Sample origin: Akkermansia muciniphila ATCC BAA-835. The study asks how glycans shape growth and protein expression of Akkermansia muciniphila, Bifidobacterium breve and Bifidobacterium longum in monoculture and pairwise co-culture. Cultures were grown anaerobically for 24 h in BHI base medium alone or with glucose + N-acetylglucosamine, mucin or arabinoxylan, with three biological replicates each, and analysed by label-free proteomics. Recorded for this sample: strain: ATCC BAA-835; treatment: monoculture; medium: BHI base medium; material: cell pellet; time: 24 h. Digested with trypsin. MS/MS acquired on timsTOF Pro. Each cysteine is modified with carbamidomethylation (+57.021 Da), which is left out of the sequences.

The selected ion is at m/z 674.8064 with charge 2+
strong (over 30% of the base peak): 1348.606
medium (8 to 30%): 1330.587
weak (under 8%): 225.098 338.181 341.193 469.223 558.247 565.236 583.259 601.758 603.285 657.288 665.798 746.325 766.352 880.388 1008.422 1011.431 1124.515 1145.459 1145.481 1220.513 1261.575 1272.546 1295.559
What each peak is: 341.193 y(3) | 603.285 y(5) | 766.352 y(6) | 880.388 y(7) | 1011.431 y(8) | 1124.515 y(9) | 1261.575 y(10) | 225.098 b(2) | 338.181 b(3) | 469.223 b(4) | 583.259 b(5) | 746.325 b(6) | 1008.422 b(8) | 1145.481 b(9) | 601.758 b(10)²⁺ | 665.798 precursor-H2O²⁺ | 1348.606 precursor
Putative peptide: SHLMNYFDHGK (99%)
Molecular formula: C60H85N17O17S
Monoisotopic mass: 1347.6030 Da
Intensity explained: 88%
Cleavages seen: 9 of 10
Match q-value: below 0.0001